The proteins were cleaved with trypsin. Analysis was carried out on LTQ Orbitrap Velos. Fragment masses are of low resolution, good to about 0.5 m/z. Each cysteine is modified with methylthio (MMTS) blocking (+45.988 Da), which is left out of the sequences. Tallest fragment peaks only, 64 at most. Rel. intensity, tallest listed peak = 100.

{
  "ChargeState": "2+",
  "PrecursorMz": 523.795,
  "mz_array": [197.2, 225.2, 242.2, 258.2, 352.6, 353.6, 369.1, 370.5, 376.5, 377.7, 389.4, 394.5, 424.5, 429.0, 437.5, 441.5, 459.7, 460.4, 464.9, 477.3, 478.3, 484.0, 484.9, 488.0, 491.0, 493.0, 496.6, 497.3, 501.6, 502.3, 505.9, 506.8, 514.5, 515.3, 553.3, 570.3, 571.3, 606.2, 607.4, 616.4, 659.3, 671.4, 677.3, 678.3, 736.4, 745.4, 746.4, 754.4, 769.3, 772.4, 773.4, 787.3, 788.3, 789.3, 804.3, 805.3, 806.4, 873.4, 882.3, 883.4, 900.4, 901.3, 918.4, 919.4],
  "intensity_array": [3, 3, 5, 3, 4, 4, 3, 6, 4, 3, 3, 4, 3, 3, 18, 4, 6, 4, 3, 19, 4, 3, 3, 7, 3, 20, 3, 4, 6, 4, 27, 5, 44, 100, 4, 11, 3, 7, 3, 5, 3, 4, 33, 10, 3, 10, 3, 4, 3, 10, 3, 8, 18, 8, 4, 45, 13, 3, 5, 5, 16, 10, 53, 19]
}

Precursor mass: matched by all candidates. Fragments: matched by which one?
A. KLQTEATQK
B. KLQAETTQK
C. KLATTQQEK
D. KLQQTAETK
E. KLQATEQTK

The answer is B, KLQAETTQK.

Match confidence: very strong, 99%
Identified fragments: [(918.4, "y8"), (805.3, "y7"), (514.5, "parent-H2O++"), (677.3, "y6"), (477.3, "y4"), (919.4, "y8 13C"), (788.3, "y7-NH3"), (900.4, "b8"), (806.4, "y7 13C"), (570.3, "b5"), (772.4, "b7"), (678.3, "y6 13C"), (901.3, "b8 13C"), (787.3, "y7-H2O"), (789.3, "y7-NH3 13C"), (606.2, "y5"), (883.4, "b8-NH3"), (242.2, "b2"), (882.3, "b8-H2O"), (671.4, "b6"), (754.4, "b7-H2O"), (553.3, "b5-NH3"), (478.3, "y4 13C"), (659.3, "y6-H2O"), (607.4, "y5 13C"), (571.3, "b5 13C"), (225.2, "b2-NH3"), (773.4, "b7 13C")]